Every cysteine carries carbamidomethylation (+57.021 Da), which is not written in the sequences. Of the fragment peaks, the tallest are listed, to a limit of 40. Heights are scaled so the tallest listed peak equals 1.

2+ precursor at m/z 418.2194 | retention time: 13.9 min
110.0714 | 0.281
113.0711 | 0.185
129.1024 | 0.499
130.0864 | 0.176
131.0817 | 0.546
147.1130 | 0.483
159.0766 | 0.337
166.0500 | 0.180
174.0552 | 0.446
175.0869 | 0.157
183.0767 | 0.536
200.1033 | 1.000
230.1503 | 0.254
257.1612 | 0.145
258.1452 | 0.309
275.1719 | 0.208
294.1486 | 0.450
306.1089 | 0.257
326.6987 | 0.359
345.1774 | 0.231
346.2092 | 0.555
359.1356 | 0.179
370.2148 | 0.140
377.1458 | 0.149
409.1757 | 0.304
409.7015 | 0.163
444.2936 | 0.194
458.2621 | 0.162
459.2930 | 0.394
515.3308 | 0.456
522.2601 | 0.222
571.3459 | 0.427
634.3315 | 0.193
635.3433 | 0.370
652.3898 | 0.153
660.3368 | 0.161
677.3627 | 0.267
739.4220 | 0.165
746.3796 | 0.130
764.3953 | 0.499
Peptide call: ASW(+31.99)IAQK
How sure: probable, 90%
Alternatives: n/a
Mods: dioxidation on W3
Elemental formula: C37H58N10O12
Error: +0.8 ppm
Matched intensity: 43%
Bonds covered: 6 of 6
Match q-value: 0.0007
Protein match: Di-N-acetylchitobiase (Ctbs, Q8R242)
Protein positions: 104-110
Order not shown by the fragments: none
Explained peaks:
| m/z | ion |
|---|---|
| 129.1024 | y1-H2O |
| 130.0864 | y1-NH3 |
| 131.0817 | a2 |
| 147.1130 | y1 |
| 159.0766 | b2 |
| 230.1503 | y4 2+ |
| 257.1612 | y2-H2O |
| 258.1452 | y2-NH3 |
| 275.1719 | y2 |
| 346.2092 | y3 |
| 359.1356 | b3-H2O |
| 377.1458 | b3 |
| 459.2930 | y4 |
| 660.3368 | y5-NH3 |
| 677.3627 | y5 |
| 746.3796 | y6-H2O |
| 764.3953 | y6 |

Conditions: Organism of origin: Mus musculus. Aged female mice were fed a high-fat diet with angiotensin II infusion to model HFpEF, then treated with semaglutide, vehicle or pair feeding, and compared with chow controls. Left ventricle and plasma proteomes were measured. Proteolysis was carried out with trypsin. For these spectra the fragmentation method was HCD.